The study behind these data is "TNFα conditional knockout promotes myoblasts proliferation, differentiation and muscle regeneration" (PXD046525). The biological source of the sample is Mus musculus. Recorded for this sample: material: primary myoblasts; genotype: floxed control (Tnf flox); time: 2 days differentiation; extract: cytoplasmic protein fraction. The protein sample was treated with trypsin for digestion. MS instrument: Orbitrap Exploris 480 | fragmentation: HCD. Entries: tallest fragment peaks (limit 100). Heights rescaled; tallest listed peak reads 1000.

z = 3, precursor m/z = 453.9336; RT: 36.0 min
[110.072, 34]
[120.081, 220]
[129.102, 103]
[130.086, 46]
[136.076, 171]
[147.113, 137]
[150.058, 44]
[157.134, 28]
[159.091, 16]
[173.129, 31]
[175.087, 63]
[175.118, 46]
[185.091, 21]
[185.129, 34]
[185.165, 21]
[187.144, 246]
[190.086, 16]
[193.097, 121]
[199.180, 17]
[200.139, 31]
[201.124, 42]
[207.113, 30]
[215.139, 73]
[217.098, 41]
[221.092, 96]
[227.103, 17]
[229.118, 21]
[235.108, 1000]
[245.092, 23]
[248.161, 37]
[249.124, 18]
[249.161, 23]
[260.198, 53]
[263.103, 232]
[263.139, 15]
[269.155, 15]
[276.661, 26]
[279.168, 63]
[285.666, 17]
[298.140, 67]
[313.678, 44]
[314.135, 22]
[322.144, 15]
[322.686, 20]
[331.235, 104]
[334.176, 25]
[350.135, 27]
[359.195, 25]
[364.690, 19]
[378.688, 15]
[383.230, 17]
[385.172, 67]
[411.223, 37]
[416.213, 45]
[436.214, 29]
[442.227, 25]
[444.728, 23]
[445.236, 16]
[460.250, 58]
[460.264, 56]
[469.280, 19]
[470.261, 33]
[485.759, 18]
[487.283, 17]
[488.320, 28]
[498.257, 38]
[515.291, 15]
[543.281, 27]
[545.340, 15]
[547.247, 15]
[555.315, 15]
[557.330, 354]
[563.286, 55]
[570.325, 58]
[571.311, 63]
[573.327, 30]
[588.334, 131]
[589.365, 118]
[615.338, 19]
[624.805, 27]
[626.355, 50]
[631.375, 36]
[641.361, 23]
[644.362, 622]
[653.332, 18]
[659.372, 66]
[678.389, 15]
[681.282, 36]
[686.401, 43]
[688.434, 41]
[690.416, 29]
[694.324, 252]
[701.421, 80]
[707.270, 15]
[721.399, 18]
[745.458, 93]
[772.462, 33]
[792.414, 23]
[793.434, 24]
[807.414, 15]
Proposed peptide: no confident match
Observed mass: 1358.779 Da